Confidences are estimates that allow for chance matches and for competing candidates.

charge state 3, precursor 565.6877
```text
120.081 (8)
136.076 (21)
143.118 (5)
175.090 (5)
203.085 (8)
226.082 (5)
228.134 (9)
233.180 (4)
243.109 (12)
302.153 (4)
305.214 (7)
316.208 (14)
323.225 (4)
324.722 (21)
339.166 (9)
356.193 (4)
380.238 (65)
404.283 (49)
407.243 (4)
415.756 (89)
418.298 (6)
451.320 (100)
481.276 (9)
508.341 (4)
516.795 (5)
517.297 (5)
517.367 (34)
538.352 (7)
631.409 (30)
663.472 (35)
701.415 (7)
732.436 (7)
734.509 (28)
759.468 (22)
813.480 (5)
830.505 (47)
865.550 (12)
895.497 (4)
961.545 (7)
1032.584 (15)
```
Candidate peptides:
* (tmtpro)-VLNQAMAVIK(tmtpro), 99%
Modified residues: a TMTpro tag on the N-terminus and a TMTpro tag on K10
Formula: C64[13C]14H137N15[15N]4O19S
Matched intensity: 59%
Bonds covered: 8 of 9
Source protein: Eukaryotic translation initiation factor 2 subunit 1 (Eif2s1, Q6ZWX6)
Location: 250-259
Cleavage: one end was not made by the enzyme
Residues whose order the peaks leave open: V8-I9
Interpreted peaks: 175.090 = internal-AM-28, 203.085 = internal-AM, 228.134 = internal-LN, 243.109 = internal-NQ, 302.153 = internal-MAV, 305.214 = intact tag, 356.193 = internal-LNQ, 404.283 = b1, 451.320 = y1, 517.367 = b2, 631.409 = b3, 663.472 = y3, 734.509 = y4, 759.468 = b4, 813.480 = b5-17, 830.505 = b5, 865.550 = y5, 961.545 = b6, 1032.584 = b7

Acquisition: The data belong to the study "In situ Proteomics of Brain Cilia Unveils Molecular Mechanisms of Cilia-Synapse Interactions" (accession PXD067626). The material is from Mus musculus. Recorded for this sample: extract: streptavidin-enriched biotinylated proteins; fraction: fraction 11. The sample was digested using trypsin. Fragmentation = HCD.